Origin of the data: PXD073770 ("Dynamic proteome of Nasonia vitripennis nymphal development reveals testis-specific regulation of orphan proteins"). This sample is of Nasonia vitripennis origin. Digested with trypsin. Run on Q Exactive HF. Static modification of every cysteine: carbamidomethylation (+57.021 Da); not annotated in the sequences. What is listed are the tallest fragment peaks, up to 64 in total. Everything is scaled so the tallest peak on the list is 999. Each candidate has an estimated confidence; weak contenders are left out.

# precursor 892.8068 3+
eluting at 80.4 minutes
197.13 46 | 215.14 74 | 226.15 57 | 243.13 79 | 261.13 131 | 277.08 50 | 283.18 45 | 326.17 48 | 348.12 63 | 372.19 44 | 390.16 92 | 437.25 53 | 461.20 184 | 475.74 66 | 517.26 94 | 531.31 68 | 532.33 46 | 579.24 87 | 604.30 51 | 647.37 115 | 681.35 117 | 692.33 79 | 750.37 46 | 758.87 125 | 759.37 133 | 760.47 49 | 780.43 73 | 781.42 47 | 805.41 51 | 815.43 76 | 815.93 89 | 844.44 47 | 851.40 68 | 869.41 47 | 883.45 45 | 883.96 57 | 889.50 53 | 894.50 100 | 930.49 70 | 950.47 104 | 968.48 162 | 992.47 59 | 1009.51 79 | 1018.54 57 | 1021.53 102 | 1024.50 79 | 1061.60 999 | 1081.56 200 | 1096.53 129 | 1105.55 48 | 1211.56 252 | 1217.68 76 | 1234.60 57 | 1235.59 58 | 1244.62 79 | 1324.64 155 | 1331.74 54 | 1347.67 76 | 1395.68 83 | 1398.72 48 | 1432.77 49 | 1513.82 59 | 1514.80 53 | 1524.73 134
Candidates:
* HTQSINTSVLYTNGVPALVTLEYR	90%
Mods: none; Calculated mass: 2675.3919 Da; Precursor mass error: +2.5 ppm; Explained intensity: 42%; Bonds covered: 10 of 23; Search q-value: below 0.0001; Protein: Glycine N-methyltransferase (A0A7M6UCS4); Residues: 199-222; Organism: Nasonia vitripennis; Order not fixed by the main ion series: H1-S8, P16-L18, T20-R24
Ions assigned:
m/z 1061.60: y9
m/z 1081.56: b10
m/z 968.48: b9
m/z 759.37: b14++ 13C
m/z 758.87: b14++
m/z 681.35: y5
m/z 950.47: b9-H2O
m/z 1244.62: b11
m/z 1217.68: y11
m/z 780.43: y6
m/z 531.31: y9++
m/z 851.40: b8-H2O
m/z 475.74: b9-H2O++
m/z 883.96: b17-H2O++ 13C
m/z 1331.74: y12
m/z 1432.77: y13
m/z 869.41: b8
m/z 750.37: b14-NH3++
m/z 883.45: b17-H2O++
Another precursor seems to contribute: IM(+15.99)EAIDSGFIIDEMGK/2 at m/z 892.92, with b2 261.13, b4 461.20, y5 579.24, y6 692.33, y7 805.41, y9 1009.51, y10 1096.53, y11 1211.56, y12 1324.64, y13 1395.68, y14 1524.73